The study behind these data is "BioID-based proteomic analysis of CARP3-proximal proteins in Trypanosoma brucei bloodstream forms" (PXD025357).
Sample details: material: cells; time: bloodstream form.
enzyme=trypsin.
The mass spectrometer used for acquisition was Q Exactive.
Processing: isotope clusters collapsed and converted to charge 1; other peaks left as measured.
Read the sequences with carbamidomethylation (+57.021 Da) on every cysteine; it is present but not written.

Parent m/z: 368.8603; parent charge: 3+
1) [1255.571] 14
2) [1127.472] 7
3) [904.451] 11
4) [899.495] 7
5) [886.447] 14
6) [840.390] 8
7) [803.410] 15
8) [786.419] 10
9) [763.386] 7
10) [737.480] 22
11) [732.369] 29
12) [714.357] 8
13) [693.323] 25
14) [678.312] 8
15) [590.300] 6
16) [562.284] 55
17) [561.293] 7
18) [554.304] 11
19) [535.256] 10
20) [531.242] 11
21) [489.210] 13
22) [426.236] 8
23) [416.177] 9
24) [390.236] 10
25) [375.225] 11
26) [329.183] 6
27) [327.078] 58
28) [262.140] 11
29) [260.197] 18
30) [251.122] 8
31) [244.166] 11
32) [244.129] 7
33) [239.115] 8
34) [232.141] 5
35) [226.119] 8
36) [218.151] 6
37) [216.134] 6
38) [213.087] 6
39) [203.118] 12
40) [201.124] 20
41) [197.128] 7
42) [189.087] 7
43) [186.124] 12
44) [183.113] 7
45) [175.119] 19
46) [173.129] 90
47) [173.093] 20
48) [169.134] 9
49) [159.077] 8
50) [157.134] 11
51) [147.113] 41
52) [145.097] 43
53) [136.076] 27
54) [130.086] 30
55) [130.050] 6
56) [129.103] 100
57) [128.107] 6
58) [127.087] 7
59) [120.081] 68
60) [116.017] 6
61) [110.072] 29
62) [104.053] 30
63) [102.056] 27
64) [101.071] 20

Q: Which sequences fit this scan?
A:
1) TVTASYHTPK, 0.99

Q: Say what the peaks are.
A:
- 110.072: imm. H
- 129.103: y1-18
- 130.086: y1-17
- 136.076: imm. Y
- 147.113: y1
- 173.129: a2
- 183.113: b2-18
- 201.124: b2
- 244.166: y2
- 489.210: internal-SYHT
- 714.357: y6-18
- 732.369: y6
- 803.410: y7
- 886.447: y8-18
- 904.451: y8

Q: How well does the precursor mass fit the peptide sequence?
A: The error is -1.9 ppm, given a calculated m/z of 368.8610.